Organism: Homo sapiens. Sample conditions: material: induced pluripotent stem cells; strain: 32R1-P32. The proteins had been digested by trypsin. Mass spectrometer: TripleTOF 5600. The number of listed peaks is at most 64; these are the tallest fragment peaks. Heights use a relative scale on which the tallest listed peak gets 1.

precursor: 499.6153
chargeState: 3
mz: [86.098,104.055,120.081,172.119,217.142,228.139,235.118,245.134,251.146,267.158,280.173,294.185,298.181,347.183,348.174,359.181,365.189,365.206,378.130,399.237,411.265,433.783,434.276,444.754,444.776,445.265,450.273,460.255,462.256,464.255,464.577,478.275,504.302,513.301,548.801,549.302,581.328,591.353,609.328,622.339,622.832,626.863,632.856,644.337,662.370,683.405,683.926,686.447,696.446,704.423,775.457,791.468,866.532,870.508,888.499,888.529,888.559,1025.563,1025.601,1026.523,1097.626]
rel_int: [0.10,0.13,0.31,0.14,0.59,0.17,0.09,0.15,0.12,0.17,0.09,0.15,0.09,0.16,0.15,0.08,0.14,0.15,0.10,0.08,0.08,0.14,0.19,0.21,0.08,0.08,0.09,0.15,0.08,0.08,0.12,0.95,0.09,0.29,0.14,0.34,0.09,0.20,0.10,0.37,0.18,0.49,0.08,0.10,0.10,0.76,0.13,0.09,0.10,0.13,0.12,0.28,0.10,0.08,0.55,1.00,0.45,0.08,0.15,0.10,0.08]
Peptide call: MLNIHPSLLPSFK
Certainty: confident
PTMs: none
Explained intensity: 61%
Protein: Trifunctional purine biosynthetic protein adenosine-3 (GART, P22102)
Location: 911-923
Protein's organism: Homo sapiens
Residues the ladder does not order: P10-S11, F12-K13
What each peak is: immonium L/I (86.098), immonium M (104.055), immonium F (120.081), a2 (217.142), int. LN (228.139), b2 (245.134), y2 (294.185), int. PSL (298.181), b3 (359.181), int. PSLL (411.265), b8-H2O^2+ (444.754), y8^2+ (444.776), y4-H2O (460.255), y4 (478.275), y9-H2O^2+ (504.302), y9^2+ (513.301), a5 (581.328), y5 (591.353), b5 (609.328), y11^2+ (626.863), y12^2+ (683.405), y6 (704.423), y7 (791.468), y8-H2O (870.508), b8-H2O (888.499), y8 (888.529), y9 (1025.563)